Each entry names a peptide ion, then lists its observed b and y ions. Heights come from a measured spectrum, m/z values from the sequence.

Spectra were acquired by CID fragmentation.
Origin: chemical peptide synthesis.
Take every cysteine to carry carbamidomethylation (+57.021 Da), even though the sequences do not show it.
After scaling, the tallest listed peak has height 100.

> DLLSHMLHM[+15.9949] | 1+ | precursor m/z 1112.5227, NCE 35
mass_to_charge=947.477; y=100; label=b8
mass_to_charge=810.418; y=91; label=b7
mass_to_charge=997.496; y=90; label=y8
mass_to_charge=697.334; y=56; label=b6
mass_to_charge=771.328; y=11; label=y6
mass_to_charge=566.293; y=8; label=b5
mass_to_charge=684.296; y=8; label=y5
mass_to_charge=884.412; y=8; label=y7
mass_to_charge=547.237; y=6; label=y4
mass_to_charge=416.196; y=3; label=y3

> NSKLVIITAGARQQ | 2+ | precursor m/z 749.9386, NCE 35
mass_to_charge=957.548; y=100; label=y9
mass_to_charge=844.464; y=85; label=y8
mass_to_charge=731.379; y=73; label=y7
mass_to_charge=559.295; y=66; label=y5
mass_to_charge=1056.616; y=64; label=y10
mass_to_charge=676.904; y=52; label=b13++
mass_to_charge=630.332; y=45; label=y6
mass_to_charge=940.583; y=37; label=b9
mass_to_charge=1169.700; y=34; label=y11
mass_to_charge=655.414; y=33; label=b6
mass_to_charge=542.330; y=29; label=b5
mass_to_charge=768.498; y=24; label=b7
mass_to_charge=1224.742; y=23; label=b12
mass_to_charge=443.261; y=19; label=b4
mass_to_charge=649.401; y=17; label=y12++
mass_to_charge=869.545; y=17; label=b8
mass_to_charge=431.236; y=15; label=y3
mass_to_charge=502.273; y=14; label=y4
mass_to_charge=1068.641; y=13; label=b11
mass_to_charge=997.604; y=9; label=b10
mass_to_charge=1352.801; y=8; label=b13
mass_to_charge=612.875; y=7; label=b12++
mass_to_charge=330.177; y=5; label=b3
mass_to_charge=692.917; y=5; label=y13++
mass_to_charge=275.135; y=3; label=y2
mass_to_charge=585.354; y=2; label=y11++

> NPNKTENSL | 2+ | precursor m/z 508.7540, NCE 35
mass_to_charge=451.733; y=100; label=y8++
mass_to_charge=443.207; y=38; label=b8++
mass_to_charge=805.405; y=17; label=y7
mass_to_charge=462.219; y=13; label=y4
mass_to_charge=691.362; y=12; label=y6
mass_to_charge=219.134; y=10; label=y2
mass_to_charge=563.267; y=9; label=y5
mass_to_charge=798.374; y=9; label=b7
mass_to_charge=212.103; y=7; label=b2
mass_to_charge=684.331; y=7; label=b6
mass_to_charge=333.177; y=5; label=y3
mass_to_charge=454.241; y=5; label=b4
mass_to_charge=885.406; y=3; label=b8
mass_to_charge=326.146; y=2; label=b3
mass_to_charge=399.691; y=2; label=b7++
mass_to_charge=403.206; y=2; label=y7++
mass_to_charge=555.289; y=2; label=b5

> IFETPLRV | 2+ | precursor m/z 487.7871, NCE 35
mass_to_charge=714.414; y=100; label=y6
mass_to_charge=261.160; y=51; label=b2
mass_to_charge=585.372; y=30; label=y5
mass_to_charge=429.248; y=25; label=b7++
mass_to_charge=390.202; y=15; label=b3
mass_to_charge=861.483; y=9; label=y7
mass_to_charge=431.245; y=7; label=y7++
mass_to_charge=242.666; y=4; label=y4++
mass_to_charge=274.187; y=4; label=y2
mass_to_charge=484.324; y=4; label=y4
mass_to_charge=357.711; y=2; label=y6++
mass_to_charge=387.271; y=2; label=y3
mass_to_charge=857.488; y=2; label=b7

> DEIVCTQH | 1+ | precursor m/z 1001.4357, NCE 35
mass_to_charge=545.214; y=100; label=y4
mass_to_charge=886.409; y=88; label=y7
mass_to_charge=644.282; y=86; label=y5
mass_to_charge=757.366; y=64; label=y6
mass_to_charge=457.229; y=53; label=b4
mass_to_charge=617.260; y=39; label=b5
mass_to_charge=358.161; y=38; label=b3
mass_to_charge=385.183; y=37; label=y3
mass_to_charge=718.308; y=29; label=b6
mass_to_charge=846.366; y=27; label=b7
mass_to_charge=284.135; y=4; label=y2

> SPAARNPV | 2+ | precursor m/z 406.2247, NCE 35
mass_to_charge=362.709; y=100; label=y7++
mass_to_charge=627.357; y=89; label=y6
mass_to_charge=329.182; y=59; label=y3
mass_to_charge=597.310; y=48; label=b6
mass_to_charge=556.320; y=47; label=y5
mass_to_charge=314.182; y=44; label=y6++
mass_to_charge=215.139; y=38; label=y2
mass_to_charge=256.129; y=33; label=b3
mass_to_charge=185.092; y=30; label=b2
mass_to_charge=347.685; y=26; label=b7++
mass_to_charge=485.283; y=20; label=y4
mass_to_charge=327.166; y=14; label=b4
mass_to_charge=483.267; y=14; label=b5
mass_to_charge=299.159; y=8; label=b6++
mass_to_charge=243.145; y=2; label=y4++
mass_to_charge=724.410; y=2; label=y7
mass_to_charge=242.137; y=1; label=b5++

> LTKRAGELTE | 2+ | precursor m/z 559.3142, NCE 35
mass_to_charge=485.788; y=100; label=b9++
mass_to_charge=869.520; y=88; label=b8
mass_to_charge=756.436; y=58; label=b7
mass_to_charge=452.248; y=52; label=y8++
mass_to_charge=502.772; y=38; label=y9++
mass_to_charge=435.264; y=35; label=b8++
mass_to_charge=249.108; y=32; label=y2
mass_to_charge=903.489; y=25; label=y8
mass_to_charge=378.722; y=20; label=b7++
mass_to_charge=775.394; y=18; label=y7
mass_to_charge=215.139; y=15; label=b2
mass_to_charge=627.394; y=15; label=b6
mass_to_charge=499.335; y=10; label=b4
mass_to_charge=548.256; y=10; label=y5
mass_to_charge=491.235; y=8; label=y4
mass_to_charge=570.372; y=8; label=b5
mass_to_charge=970.568; y=8; label=b9
mass_to_charge=343.234; y=5; label=b3
mass_to_charge=362.192; y=5; label=y3
mass_to_charge=388.201; y=5; label=y7++
mass_to_charge=619.293; y=5; label=y6
mass_to_charge=314.200; y=2; label=b6++

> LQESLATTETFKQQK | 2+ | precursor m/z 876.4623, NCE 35
mass_to_charge=1181.616; y=100; label=y10
mass_to_charge=755.891; y=95; label=y13++
mass_to_charge=1110.579; y=95; label=y9
mass_to_charge=844.441; y=79; label=b8
mass_to_charge=779.441; y=46; label=y6
mass_to_charge=1009.531; y=46; label=y8
mass_to_charge=691.370; y=38; label=y12++
mass_to_charge=678.393; y=36; label=y5
mass_to_charge=819.920; y=36; label=y14++
mass_to_charge=1381.732; y=31; label=y12
mass_to_charge=803.410; y=28; label=b14++
mass_to_charge=908.484; y=28; label=y7
mass_to_charge=531.325; y=26; label=y4
mass_to_charge=1294.700; y=26; label=y11
mass_to_charge=1510.775; y=26; label=y13
mass_to_charge=743.393; y=21; label=b7
mass_to_charge=371.193; y=18; label=b3
mass_to_charge=571.309; y=18; label=b5
mass_to_charge=642.346; y=18; label=b6
mass_to_charge=1477.753; y=18; label=b13
mass_to_charge=591.312; y=15; label=y10++
mass_to_charge=403.230; y=10; label=y3
mass_to_charge=458.225; y=10; label=b4
mass_to_charge=647.854; y=10; label=y11++
mass_to_charge=973.484; y=10; label=b9
mass_to_charge=1605.812; y=10; label=b14
mass_to_charge=675.351; y=8; label=b12++
mass_to_charge=739.380; y=8; label=b13++
mass_to_charge=1074.531; y=8; label=b10
mass_to_charge=1349.695; y=8; label=b12
mass_to_charge=275.171; y=5; label=y2
mass_to_charge=505.269; y=5; label=y8++
mass_to_charge=555.793; y=5; label=y9++
mass_to_charge=1221.600; y=5; label=b11
mass_to_charge=454.745; y=3; label=y7++

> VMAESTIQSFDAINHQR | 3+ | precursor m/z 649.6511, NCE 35
mass_to_charge=858.919; y=100; label=y15++
mass_to_charge=758.879; y=27; label=y13++
mass_to_charge=823.400; y=27; label=y14++
mass_to_charge=924.439; y=13; label=y16++
mass_to_charge=231.116; y=7; label=b2
mass_to_charge=715.363; y=7; label=y12++
mass_to_charge=664.839; y=5; label=y11++
mass_to_charge=608.297; y=3; label=y10++
mass_to_charge=302.153; y=2; label=b3
mass_to_charge=431.196; y=2; label=b4
mass_to_charge=544.268; y=2; label=y9++